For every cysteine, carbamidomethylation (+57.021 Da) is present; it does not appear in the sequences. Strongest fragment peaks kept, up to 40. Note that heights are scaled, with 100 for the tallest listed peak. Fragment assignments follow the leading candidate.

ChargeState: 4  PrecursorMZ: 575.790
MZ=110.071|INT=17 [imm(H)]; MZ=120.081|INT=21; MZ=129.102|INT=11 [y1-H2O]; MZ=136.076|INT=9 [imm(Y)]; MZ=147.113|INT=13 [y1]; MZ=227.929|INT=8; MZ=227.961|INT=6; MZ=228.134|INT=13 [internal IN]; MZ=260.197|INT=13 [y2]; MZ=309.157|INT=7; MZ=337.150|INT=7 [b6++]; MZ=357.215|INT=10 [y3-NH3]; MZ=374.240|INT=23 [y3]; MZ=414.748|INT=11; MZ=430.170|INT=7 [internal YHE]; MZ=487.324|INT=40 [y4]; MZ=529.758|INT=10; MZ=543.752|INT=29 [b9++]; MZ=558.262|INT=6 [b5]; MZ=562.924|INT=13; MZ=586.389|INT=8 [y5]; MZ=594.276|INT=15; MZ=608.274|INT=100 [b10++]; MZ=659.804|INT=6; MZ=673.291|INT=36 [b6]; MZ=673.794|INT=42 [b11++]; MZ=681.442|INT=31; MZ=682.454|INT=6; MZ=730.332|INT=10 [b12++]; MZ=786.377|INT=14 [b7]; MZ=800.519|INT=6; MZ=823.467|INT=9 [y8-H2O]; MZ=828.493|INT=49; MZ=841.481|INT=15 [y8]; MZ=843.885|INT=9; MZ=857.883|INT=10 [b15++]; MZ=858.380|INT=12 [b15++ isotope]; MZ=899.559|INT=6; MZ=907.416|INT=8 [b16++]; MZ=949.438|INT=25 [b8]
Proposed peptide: TREGNDLYHEMIES[Dehydrated]GVINLK
Est. probability: 0.55
Lower-ranked matches: TREGNDLYHEMIE[Dehydrated]SGVINLK, 0.35
The doubt is over which residue is modified.
Precursor neutral mass: 2299.131 Da

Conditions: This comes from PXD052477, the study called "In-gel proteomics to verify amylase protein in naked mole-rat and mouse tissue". The study covers Mus musculus and Heterocephalus glaber. Sample conditions: extract: in-gel tryptic digest. enzyme=trypsin. Fragmentation: HCD; instrument: Orbitrap Exploris 480.